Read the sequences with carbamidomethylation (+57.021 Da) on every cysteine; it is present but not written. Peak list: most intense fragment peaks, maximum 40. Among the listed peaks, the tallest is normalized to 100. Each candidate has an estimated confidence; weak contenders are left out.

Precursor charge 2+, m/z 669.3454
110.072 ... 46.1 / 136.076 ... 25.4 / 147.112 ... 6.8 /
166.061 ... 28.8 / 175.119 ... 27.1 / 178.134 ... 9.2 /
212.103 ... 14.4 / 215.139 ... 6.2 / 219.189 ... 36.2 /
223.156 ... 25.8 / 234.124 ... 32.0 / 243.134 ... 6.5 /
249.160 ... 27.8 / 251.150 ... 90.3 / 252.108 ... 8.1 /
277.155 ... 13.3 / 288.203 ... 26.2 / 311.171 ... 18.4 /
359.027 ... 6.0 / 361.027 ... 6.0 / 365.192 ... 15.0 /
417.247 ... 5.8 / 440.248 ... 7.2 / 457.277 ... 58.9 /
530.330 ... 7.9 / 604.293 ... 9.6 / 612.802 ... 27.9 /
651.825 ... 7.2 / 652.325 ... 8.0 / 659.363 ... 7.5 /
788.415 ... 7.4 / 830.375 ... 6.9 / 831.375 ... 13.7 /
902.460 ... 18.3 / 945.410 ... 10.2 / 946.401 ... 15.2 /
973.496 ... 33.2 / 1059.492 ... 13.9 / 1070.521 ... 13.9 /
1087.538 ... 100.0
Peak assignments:
110.07,Imm-H
175.12,y1
215.14,EI-CO internal
223.16,a2
243.13,EI internal
251.15,b2
252.11,HN internal
288.20,y2
365.19,b3
417.25,y3
530.33,y4
604.29,y10-NH3^2+
612.80,y10^2+
788.42,y6
902.46,y7
973.50,y8
1070.52,y9-NH3
1087.54,y9
Shortlist:
1. LHNANEEIELR (confidence 99%)
Elemental formula: C56H92N18O20
Calculated mass: 1336.6735 Da
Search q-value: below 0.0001
Protein: Limpet, isoform K (Lmpt, Q7KUQ6)
Location: 1237-1247
Neutral mass: 1336.676 Da
Stretches of unproven order: none

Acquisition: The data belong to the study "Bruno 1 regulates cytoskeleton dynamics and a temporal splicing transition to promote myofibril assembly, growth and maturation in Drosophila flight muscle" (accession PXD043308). In terms of species, the sample is from Drosophila melanogaster. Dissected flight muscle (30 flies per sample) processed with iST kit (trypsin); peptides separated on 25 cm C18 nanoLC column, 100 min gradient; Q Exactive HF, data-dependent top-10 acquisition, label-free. Sample details: material: flight muscle. The proteins underwent trypsin digestion. The instrument was Q Exactive HF, and the fragmentation method was HCD.